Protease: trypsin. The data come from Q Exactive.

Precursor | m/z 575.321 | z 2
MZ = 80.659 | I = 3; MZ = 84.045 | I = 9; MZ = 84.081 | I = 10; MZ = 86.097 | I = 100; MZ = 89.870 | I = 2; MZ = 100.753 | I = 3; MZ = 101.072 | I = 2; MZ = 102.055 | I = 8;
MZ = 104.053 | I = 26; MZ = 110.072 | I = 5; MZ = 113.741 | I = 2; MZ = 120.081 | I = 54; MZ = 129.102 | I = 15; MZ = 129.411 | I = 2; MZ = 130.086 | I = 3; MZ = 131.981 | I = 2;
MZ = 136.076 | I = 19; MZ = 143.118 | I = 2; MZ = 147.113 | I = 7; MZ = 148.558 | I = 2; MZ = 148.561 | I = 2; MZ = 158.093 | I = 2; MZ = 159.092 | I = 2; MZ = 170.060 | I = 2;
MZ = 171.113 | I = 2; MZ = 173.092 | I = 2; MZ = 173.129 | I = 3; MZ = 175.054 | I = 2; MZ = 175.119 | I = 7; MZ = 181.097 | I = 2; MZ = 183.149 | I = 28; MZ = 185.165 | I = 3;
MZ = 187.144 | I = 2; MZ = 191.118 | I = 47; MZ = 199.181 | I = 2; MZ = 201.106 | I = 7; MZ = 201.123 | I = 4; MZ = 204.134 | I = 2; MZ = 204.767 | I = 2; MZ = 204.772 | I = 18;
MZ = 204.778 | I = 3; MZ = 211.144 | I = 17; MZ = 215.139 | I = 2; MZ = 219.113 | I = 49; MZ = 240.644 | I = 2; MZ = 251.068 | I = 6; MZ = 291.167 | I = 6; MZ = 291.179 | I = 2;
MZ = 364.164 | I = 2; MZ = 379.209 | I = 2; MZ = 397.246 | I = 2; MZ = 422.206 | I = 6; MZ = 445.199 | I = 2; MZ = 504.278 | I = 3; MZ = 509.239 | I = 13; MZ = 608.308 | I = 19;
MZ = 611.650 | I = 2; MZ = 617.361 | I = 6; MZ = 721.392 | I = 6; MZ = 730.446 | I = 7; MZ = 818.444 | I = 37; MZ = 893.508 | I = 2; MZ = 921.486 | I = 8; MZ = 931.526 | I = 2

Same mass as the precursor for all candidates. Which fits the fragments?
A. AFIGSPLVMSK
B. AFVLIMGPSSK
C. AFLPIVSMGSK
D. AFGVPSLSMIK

Answer: C
The counts of b and y ions that match are 4 for A, 3 for B, 9 for C and 3 for D.

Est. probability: 99%
Peak identities: 84.08 [imm. K-NH3], 86.10 [imm. L/I], 104.05 [imm. M], 120.08 [imm. F], 129.10 [y1-H2O], 130.09 [y1-NH3], 147.11 [y1], 183.15 [int(LP-CO)], 191.12 [a2], 211.14 [int(LP)], 219.11 [b2], 291.17 [y3], 397.25 [int(PIVS)], 422.21 [y4], 509.24 [y5], 608.31 [y6], 721.39 [y7], 818.44 [y8], 931.53 [y9]